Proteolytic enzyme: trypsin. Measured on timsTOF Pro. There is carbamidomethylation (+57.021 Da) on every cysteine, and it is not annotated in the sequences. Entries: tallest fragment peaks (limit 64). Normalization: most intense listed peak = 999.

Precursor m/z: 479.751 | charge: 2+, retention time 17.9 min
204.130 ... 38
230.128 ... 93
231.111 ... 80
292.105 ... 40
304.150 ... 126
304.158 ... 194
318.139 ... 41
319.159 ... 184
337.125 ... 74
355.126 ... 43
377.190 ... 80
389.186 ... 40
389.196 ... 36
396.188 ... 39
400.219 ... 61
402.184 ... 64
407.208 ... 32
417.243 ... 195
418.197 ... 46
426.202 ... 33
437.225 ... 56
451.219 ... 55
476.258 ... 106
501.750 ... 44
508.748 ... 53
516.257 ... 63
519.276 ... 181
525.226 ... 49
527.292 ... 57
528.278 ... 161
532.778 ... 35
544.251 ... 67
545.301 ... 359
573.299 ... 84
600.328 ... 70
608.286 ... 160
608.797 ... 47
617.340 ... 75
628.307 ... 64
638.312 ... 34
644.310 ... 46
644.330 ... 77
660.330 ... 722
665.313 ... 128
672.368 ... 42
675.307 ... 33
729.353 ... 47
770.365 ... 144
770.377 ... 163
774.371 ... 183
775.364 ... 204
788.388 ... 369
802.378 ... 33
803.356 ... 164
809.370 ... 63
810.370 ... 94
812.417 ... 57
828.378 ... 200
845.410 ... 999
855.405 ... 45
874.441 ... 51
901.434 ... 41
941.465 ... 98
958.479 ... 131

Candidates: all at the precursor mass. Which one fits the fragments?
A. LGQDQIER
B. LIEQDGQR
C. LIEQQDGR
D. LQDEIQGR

A, peptide LGQDQIER. Ion types: b and y; matched: 6 for A, 1 for B, 1 for C and 1 for D.

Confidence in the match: confident
Labelled peaks: 845.410 [y7], 660.330 [y5], 788.388 [y6], 545.301 [y4], 828.378 [y7-NH3], 417.243 [y3], 304.158 [y2], 770.377 [y6-H2O], 528.278 [y4-NH3], 400.219 [y3-NH3], 527.292 [y4-H2O], 525.226 [b5-NH3], 396.188 [b4-H2O], 638.312 [b6-NH3]